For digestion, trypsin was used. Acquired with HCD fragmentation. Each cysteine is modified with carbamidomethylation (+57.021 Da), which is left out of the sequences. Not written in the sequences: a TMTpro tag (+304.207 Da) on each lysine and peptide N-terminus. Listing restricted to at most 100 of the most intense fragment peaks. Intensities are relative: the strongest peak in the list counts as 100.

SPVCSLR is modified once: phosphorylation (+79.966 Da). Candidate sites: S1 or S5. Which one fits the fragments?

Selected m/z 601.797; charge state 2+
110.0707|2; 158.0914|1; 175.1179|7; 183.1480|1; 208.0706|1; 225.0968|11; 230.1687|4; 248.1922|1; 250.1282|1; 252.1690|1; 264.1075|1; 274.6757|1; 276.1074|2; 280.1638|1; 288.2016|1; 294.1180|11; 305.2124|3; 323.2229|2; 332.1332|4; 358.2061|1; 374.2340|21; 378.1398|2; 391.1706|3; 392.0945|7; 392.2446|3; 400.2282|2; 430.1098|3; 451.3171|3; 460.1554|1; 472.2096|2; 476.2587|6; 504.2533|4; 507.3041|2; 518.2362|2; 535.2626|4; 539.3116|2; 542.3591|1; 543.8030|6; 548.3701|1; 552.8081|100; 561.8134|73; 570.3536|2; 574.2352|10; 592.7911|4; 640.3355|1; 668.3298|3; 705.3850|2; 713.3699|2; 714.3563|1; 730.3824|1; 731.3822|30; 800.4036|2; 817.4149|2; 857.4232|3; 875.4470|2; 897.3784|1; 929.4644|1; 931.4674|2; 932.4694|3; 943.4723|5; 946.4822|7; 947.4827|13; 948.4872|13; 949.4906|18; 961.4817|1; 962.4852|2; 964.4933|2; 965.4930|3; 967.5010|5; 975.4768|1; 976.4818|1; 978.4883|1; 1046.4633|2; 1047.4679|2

S1, not S5, is consistent with y4 at 535.2626, b3 at 668.3298 and y6 at 731.3822. The modification lies on S1, hence S[Phospho]PVCSLR.

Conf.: secure, 99%
Fragment assignments:
- 158.0914: y1-NH3
- 175.1179: y1
- 288.2016: y2
- 305.2124: tag ion
- 358.2061: y3-NH3
- 472.2096: b1
- 518.2362: y4-NH3
- 535.2626: y4
- 552.8081: precursor-H3PO4²⁺
- 570.3536: b3-H3PO4
- 592.7911: precursor-H2O²⁺
- 640.3355: a3
- 668.3298: b3
- 713.3699: y6-H2O
- 714.3563: y6-NH3
- 730.3824: b4-H3PO4
- 731.3822: y6
- 817.4149: b5-H3PO4
- 897.3784: b5-H2O